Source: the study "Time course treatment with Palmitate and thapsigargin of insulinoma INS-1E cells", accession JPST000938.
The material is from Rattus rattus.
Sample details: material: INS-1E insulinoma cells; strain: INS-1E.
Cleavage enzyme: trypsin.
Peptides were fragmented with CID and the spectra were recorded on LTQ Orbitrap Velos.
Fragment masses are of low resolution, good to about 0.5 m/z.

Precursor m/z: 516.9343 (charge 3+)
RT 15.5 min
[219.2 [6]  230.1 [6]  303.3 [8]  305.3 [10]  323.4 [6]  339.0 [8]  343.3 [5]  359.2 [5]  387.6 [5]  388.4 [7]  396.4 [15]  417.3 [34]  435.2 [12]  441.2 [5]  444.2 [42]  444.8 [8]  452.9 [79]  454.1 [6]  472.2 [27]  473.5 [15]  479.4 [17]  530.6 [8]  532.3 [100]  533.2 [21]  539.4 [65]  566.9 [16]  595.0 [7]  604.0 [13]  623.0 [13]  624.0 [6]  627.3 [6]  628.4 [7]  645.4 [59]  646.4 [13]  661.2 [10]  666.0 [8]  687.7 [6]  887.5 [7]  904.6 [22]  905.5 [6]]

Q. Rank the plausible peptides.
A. [Acetyl]-ADNEK[iTRAQ8plex]LDNQR (99%)

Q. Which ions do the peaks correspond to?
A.
532.3 y4
452.9 b5++
539.4 y6++
645.4 y5
417.3 y3
472.2 b4
904.6 b5
533.2 y4 M+1
479.4 y9+++
566.9 b7++
604.0 y7++
646.4 y5 M+1
661.2 y8++
530.6 y6-H2O++
303.3 y2
595.0 y7-H2O++
887.5 b5-NH3
628.4 y5-NH3
323.4 y5++
905.5 b5 M+1
627.3 y5-H2O
343.3 b3

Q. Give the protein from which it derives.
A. Karyopherin subunit alpha 4 (Kpna4, F7FQB8, Rattus norvegicus), residues 102 to 111.